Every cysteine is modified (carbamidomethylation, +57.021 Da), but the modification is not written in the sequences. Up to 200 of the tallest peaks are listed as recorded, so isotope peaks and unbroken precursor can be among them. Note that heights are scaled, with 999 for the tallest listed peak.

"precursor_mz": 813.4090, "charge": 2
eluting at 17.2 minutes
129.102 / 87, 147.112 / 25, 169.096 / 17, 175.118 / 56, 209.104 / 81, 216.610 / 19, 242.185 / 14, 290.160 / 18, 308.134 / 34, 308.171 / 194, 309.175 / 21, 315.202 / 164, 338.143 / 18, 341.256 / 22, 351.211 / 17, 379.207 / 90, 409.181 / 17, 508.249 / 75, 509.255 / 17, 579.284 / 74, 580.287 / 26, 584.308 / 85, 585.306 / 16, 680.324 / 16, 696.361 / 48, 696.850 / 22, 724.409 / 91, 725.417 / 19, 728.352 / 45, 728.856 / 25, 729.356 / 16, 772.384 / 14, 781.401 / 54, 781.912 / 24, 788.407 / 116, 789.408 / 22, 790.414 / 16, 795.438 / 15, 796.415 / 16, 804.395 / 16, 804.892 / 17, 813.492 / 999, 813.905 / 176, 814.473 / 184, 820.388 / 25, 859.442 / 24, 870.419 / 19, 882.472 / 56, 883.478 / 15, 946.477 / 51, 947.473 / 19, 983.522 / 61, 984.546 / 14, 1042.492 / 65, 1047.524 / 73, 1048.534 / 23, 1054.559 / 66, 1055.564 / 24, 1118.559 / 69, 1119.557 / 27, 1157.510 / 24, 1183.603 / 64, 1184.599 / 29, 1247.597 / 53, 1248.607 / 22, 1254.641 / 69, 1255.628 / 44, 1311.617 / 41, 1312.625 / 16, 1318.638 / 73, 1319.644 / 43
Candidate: VAHAEATSAPGGM(+15.99)GVVR, probability 99%
Formula: C67H112N22O23S | Error: +2.6 ppm | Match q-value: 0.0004 | Measured neutral mass: 1624.803 Da | Stretches of unproven order: V1-A2, P10-V16
Marked peaks: 169.096 is AP internal, 175.118 is y(1), 209.104 is AH internal, 290.160 is b(3)-H2O, 308.171 is b(3), 309.175 is b(3) M+1, 338.143 is HAE internal, 351.211 is a(4), 379.207 is b(4), 409.181 is AHAE internal, 508.249 is b(5), 509.255 is b(5) M+1, 579.284 is b(6), 580.287 is b(6) M+1, 724.409 is y(8)-CH4SO, 725.417 is y(8)-CH4SO M+1, 728.352 is y(15)++, 728.856 is y(15)++ M+1, 729.356 is y(15)++ M+2, 781.401 is parent-CH4SO++, 788.407 is y(8), 789.408 is y(8) M+1, 790.414 is y(8) M+2, 804.395 is parent-H2O++, 804.892 is parent-H2O++ M+1, 820.388 is b(9)-H2O, 859.442 is y(9), 882.472 is y(10)-CH4SO, 883.478 is y(10)-CH4SO M+1, 946.477 is y(10), 947.473 is y(10) M+1, 983.522 is y(11)-CH4SO, 1047.524 is y(11), 1048.534 is y(11) M+1, 1054.559 is y(12)-CH4SO, 1055.564 is y(12)-CH4SO M+1, 1118.559 is y(12), 1119.557 is y(12) M+1, 1183.603 is y(13)-CH4SO, 1184.599 is y(13)-CH4SO M+1, 1247.597 is y(13), 1248.607 is y(13) M+1, 1254.641 is y(14)-CH4SO, 1318.638 is y(14), 1319.644 is y(14) M+1
Likely co-fragmented peptide: KLVQDGDGTQPGDPAK, charge 2, m/z 813.41; its peaks: 147.112 is y(1), 242.185 is b(2), 315.202 is y(3), 341.256 is b(3), 1157.510 is y(12), 1311.617 is b(13)

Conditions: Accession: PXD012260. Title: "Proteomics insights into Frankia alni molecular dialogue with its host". The sample material stems from Frankia alni ACN14a. Digestion protease: trypsin. The mass spectrometer was Q Exactive.